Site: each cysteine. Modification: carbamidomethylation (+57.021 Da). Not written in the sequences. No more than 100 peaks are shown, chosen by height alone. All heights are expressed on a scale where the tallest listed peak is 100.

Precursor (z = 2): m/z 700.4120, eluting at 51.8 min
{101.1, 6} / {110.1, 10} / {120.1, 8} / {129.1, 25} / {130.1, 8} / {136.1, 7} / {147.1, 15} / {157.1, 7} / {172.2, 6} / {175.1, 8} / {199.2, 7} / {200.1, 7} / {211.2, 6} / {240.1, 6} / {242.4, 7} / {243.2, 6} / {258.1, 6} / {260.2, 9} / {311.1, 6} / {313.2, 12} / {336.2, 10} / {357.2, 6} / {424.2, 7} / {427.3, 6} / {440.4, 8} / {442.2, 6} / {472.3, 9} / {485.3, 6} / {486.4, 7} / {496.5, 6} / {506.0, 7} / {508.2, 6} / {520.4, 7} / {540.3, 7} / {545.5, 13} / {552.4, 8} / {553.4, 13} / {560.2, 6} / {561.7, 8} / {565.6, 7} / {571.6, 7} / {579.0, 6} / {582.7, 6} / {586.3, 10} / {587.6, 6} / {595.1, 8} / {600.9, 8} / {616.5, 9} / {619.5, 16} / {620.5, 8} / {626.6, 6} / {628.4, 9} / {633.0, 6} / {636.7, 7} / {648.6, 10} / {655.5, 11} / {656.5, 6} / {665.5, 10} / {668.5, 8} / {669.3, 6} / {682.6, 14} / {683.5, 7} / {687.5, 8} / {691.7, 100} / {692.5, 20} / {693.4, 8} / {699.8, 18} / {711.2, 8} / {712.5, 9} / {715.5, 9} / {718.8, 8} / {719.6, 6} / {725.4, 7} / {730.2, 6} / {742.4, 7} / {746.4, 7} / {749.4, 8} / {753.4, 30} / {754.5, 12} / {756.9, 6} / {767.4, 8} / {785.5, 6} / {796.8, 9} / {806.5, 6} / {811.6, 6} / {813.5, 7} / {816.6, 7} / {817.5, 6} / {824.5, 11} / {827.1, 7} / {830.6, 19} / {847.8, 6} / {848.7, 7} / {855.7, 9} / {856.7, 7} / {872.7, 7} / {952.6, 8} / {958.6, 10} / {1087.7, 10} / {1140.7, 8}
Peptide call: QALEKDVAALTLK
Chance of being right: 99%
Error: +0.9 ppm | Matched intensity: 33% | Protein match: Spindle assembly abnormal protein 6 N-terminal domain-containing protein (TGME49_306430, S8F1W0) | Location: 868-880 | Taxon: Toxoplasma gondii | Order taken from the database: Q1-A2, A9-T11
Ion assignments:
m/z 101.1: a1
m/z 129.1: y1-H2O
m/z 147.1: y1
m/z 172.2: a2
m/z 260.2: y2
m/z 313.2: b3
m/z 424.2: b4-H2O
m/z 442.2: b4
m/z 545.5: y5
m/z 552.4: b5-H2O
m/z 553.4: b5-NH3
m/z 600.9: y11++
m/z 616.5: y6
m/z 691.7: p-H2O++
m/z 715.5: y7
m/z 767.4: b7-NH3
m/z 813.5: y8-NH3
m/z 830.6: y8
m/z 958.6: y9
m/z 1087.7: y10
m/z 1140.7: b11

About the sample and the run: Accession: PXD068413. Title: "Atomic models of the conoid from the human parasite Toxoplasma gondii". This sample is of Toxoplasma gondii origin. Proteins were digested with trypsin. Instrument = Orbitrap Eclipse. Fragments were measured at unit resolution, so match them within 0.5 m/z.